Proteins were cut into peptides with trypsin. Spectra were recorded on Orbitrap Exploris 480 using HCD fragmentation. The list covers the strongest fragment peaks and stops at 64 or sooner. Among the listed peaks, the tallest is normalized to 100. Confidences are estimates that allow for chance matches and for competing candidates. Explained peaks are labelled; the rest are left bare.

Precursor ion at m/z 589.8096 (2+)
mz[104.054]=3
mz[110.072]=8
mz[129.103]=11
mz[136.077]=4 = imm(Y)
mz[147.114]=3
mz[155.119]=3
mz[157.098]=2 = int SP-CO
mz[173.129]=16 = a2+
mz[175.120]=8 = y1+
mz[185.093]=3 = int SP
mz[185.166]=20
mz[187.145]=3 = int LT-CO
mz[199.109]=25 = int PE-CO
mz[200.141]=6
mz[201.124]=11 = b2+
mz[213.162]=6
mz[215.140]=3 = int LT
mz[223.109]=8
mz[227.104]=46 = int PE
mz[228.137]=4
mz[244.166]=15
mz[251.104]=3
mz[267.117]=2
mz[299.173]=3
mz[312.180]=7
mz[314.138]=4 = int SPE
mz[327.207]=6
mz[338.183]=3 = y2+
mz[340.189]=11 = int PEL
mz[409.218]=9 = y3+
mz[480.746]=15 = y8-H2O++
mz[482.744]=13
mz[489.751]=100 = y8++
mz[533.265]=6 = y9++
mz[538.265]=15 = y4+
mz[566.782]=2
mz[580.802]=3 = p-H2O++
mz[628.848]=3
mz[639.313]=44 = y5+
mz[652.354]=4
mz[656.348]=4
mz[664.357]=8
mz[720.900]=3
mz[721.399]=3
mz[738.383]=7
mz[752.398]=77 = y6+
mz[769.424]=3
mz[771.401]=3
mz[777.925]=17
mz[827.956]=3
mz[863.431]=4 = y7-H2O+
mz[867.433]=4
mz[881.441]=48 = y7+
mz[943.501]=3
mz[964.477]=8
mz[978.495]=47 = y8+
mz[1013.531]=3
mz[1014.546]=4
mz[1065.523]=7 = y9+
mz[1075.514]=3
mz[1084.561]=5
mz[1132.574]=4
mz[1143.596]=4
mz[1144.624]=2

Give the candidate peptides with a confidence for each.
LSPELTEAYR
Estimated confidence: high, 99%

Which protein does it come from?
Creatinase/Aminopeptidase P/Spt16, N-terminal (DEACI_0686, A0A8S0XV61), residues 266 to 275.